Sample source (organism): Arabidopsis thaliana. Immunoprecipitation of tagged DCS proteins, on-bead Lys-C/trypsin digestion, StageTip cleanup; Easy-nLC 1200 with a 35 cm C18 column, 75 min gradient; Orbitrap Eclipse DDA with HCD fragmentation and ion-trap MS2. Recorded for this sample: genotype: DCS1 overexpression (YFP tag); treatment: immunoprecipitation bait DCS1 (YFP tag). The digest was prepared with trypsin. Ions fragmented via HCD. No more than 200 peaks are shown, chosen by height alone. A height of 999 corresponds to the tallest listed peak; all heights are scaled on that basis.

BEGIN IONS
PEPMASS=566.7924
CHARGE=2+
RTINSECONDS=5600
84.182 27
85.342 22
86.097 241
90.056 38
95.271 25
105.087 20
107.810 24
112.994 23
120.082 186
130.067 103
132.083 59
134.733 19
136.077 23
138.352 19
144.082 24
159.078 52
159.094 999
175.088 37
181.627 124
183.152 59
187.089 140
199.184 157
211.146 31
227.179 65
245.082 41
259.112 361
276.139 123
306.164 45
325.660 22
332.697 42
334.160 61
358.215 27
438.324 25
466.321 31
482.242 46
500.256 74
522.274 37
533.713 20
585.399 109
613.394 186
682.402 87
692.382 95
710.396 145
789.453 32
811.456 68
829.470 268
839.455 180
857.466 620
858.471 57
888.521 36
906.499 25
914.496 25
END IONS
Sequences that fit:
- EDVRPIFWA (prob. 0.99)
Modifications: none | Formula: C54H77N13O14 | Backbone bonds with an ion: 6 of 8 | Observed mass: 1131.570 Da | Specificity: one end was not made by the enzyme | Order not shown by the fragments: E1-D2, P5-I6
Interpreted peaks: [(86.097, "Imm-L/I"), (90.056, "y1"), (120.082, "Imm-F"), (159.094, "Imm-W"), (183.152, "internal PI-28"), (211.146, "internal PI"), (245.082, "b2"), (276.139, "y2"), (306.164, "internal FW-28"), (334.160, "internal FW"), (466.321, "internal VRPI"), (482.242, "b4-18"), (500.256, "b4"), (522.274, "b8(2+)"), (682.402, "a6"), (692.382, "b6-18"), (710.396, "b6"), (789.453, "y6"), (829.470, "a7"), (839.455, "b7-18"), (857.466, "b7"), (858.471, "b7 M+1"), (888.521, "y7")]